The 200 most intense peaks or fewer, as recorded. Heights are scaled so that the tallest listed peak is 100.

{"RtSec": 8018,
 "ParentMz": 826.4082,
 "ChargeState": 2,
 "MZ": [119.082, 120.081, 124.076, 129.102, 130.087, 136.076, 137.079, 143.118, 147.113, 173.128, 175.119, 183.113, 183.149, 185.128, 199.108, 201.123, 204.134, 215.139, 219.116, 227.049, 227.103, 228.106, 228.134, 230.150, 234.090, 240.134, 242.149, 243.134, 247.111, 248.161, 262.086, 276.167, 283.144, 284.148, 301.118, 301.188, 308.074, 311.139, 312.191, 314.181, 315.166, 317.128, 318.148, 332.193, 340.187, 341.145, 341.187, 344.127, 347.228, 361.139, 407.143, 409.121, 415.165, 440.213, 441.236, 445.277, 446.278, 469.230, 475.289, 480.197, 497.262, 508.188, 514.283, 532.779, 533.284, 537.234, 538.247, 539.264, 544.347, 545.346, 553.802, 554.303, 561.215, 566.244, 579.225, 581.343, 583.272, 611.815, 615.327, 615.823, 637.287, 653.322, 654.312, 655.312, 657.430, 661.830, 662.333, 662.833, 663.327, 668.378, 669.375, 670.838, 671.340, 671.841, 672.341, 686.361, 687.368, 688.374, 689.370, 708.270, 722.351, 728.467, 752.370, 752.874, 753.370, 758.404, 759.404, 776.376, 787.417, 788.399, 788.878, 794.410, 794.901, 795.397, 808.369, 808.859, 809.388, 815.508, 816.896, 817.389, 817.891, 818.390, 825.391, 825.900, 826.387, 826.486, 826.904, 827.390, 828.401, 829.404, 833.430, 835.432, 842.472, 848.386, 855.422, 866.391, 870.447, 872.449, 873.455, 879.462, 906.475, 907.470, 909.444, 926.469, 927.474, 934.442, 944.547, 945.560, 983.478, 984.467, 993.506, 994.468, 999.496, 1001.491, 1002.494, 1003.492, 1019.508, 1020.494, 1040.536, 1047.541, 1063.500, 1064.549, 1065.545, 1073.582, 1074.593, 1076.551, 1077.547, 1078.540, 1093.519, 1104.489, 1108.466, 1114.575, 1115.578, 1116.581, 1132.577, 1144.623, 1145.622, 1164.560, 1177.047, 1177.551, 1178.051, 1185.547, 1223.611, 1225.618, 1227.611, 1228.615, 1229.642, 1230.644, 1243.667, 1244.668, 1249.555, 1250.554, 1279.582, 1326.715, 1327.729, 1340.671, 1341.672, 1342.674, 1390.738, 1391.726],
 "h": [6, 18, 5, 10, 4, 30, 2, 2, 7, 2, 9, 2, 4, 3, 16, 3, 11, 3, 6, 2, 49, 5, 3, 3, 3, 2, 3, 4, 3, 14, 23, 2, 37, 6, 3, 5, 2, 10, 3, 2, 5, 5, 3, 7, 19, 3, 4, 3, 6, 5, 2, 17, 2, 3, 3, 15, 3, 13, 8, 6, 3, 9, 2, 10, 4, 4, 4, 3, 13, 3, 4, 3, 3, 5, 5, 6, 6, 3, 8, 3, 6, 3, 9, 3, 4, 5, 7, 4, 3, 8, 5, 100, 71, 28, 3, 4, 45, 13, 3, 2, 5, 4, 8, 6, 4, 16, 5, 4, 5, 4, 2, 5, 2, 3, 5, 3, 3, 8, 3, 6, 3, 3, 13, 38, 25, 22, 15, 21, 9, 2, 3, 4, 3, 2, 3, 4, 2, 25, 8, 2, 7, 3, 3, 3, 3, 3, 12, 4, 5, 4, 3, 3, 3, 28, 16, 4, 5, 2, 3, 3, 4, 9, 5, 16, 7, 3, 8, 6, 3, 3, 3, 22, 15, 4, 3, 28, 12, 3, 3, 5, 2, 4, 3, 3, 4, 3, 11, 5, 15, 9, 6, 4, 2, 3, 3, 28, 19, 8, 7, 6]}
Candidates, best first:
1. TC(+57.02)M(+15.99)VAEESAIVLQGK (very strong, 99%)
Molecular formula: C68H118N18O25S2; Calculated monoisotopic mass: 1650.7957 Da; Bond coverage: 13 of 14; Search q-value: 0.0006; Cleavage: one end was not made by the enzyme; Residues whose order the peaks leave open: T1-C2
Assigned peaks: 129.102 -> y1-H2O; 130.087 -> y1-NH3; 147.113 -> y1; 204.134 -> y2; 234.090 -> a2; 262.086 -> b2; 314.181 -> y3-H2O; 315.166 -> y3-NH3; 318.148 -> int M(+15.99)VA; 332.193 -> y3; 407.143 -> int C(+57.02)M(+15.99)V; 409.121 -> b3; 445.277 -> y4; 446.278 -> y4 M+1; 480.197 -> a4; 508.188 -> b4; 544.347 -> y5; 545.346 -> y5 M+1; 561.215 -> b5-H2O; 579.225 -> b5; 657.430 -> y6; 708.270 -> b6; 728.467 -> y7; 794.410 -> parent-CH4SO++; 815.508 -> y8; 944.547 -> y9; 1073.582 -> y10; 1074.593 -> y10 M+1; 1108.466 -> b10; 1144.623 -> y11; 1145.622 -> y11 M+1; 1390.738 -> y13

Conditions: Experimental condition: organism: Synechococcus; treatment: cyanophage infection. For digestion, trypsin was used. Fragmentation by HCD; spectra measured on Q Exactive.